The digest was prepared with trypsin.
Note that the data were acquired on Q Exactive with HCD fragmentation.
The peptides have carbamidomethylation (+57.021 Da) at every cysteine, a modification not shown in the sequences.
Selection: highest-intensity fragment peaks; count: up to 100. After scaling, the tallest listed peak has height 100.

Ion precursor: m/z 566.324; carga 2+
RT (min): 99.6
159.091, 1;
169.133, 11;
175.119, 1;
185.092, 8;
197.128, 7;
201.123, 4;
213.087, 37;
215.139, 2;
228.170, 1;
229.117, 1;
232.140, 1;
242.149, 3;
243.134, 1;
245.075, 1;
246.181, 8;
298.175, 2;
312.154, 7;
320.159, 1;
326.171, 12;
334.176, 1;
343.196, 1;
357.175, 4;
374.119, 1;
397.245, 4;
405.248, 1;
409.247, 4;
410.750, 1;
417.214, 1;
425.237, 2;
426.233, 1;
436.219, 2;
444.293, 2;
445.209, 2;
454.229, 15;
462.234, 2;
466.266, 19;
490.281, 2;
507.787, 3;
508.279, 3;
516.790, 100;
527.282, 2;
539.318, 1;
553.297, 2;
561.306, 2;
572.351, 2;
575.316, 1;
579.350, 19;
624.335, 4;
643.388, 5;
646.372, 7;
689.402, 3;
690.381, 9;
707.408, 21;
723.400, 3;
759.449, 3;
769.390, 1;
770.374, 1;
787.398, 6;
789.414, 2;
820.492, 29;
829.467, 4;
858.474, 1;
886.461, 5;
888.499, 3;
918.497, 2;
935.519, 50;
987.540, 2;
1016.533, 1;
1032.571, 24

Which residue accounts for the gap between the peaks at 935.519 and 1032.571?
Gap: 97.052 | Match: proline (P) | Residue mass: 97.053

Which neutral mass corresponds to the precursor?
With 1.00728 as the proton mass, (m/z − 1.00728) × 2 = 1130.633 Da.

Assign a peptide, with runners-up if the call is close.
VPDIQIGYVK (firm, 99%)

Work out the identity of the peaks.
y9++ (516.790), y8+ (935.519), internal PD (213.087), y7+ (820.492), y9+ (1032.571), y6+ (707.408), y4+ (466.266), y5+ (579.350), internal PDIQ (454.229), internal PDI (326.171), a2+ (169.133), y6-NH3+ (690.381), y2+ (246.181), internal PD-CO (185.092), b2+ (197.128), b3+ (312.154), b8+ (886.461), internal DI-CO (201.123), y3+ (409.247), internal PDIQIG (624.335), internal DIQ (357.175), a4+ (397.245), y9-NH3++ (508.279), internal IQ (242.149), b7+ (723.400), y9-H2O++ (507.787), internal QIGY (462.234), b5+ (553.297), y8-NH3+ (918.497), b4+ (425.237), internal IGY (334.176), internal DI (229.117), internal GYV (320.159), a8+ (858.474), y2-H2O+ (228.170), y7++ (410.750)